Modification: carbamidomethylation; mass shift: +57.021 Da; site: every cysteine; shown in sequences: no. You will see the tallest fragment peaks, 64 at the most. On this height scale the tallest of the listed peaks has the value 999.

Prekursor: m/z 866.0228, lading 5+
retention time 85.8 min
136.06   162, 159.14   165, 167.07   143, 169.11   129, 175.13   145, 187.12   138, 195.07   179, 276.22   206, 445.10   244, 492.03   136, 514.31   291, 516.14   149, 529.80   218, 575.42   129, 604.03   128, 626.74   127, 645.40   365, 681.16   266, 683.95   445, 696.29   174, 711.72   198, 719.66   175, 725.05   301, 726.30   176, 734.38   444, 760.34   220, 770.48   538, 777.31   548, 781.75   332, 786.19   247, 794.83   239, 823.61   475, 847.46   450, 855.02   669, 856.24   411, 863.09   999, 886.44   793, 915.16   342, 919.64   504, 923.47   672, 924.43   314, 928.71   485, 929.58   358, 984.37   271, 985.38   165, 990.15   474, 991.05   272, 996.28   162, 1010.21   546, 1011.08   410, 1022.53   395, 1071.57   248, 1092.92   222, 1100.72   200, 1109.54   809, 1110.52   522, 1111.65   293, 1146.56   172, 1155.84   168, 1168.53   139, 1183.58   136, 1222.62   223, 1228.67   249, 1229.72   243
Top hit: RLEDALSGASVEHTIEFYPAGHGFAVPDHLSVYDEAAAQR - confident
Modifications: none | Chemical formula: C192H285N53O62 | Monoisotopic mass: 4325.0778 Da | Precursor mass error: -0.0 ppm | Backbone bonds with an ion: 16 of 39 | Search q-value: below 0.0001 | From protein: Hydrolase (MSMEG_2669, A0QVR8) | Location: 194-233 | Protein's organism: Mycolicibacterium smegmatis | Order taken from the database: R1-D4, A5-E12, H13-E16, P19-A25, V26-D28, A37-Q39
Fragment assignments: 136.06 (imm(Y)); 175.13 (y1); 445.10 (y4); 514.31 (b4); 516.14 (y5); 645.40 (y6); 760.34 (y7); 770.48 (y22^3); 855.02 (b16^2); 886.44 (b25^3); 923.47 (y8); 924.43 (y8 isotope); 928.71 (b17^2); 990.15 (b28^3); 1010.21 (b18^2); 1022.53 (y9); 1071.57 (a11); 1109.54 (y10); 1110.52 (y10 isotope); 1222.62 (y11); 1228.67 (b12); 1229.72 (b12 isotope)

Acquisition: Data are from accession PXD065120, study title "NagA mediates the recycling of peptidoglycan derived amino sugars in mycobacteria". The origin of the sample is Mycolicibacterium smegmatis. Enzyme: trypsin. MS instrument: Orbitrap Fusion. Fragment tolerance: 0.5 m/z.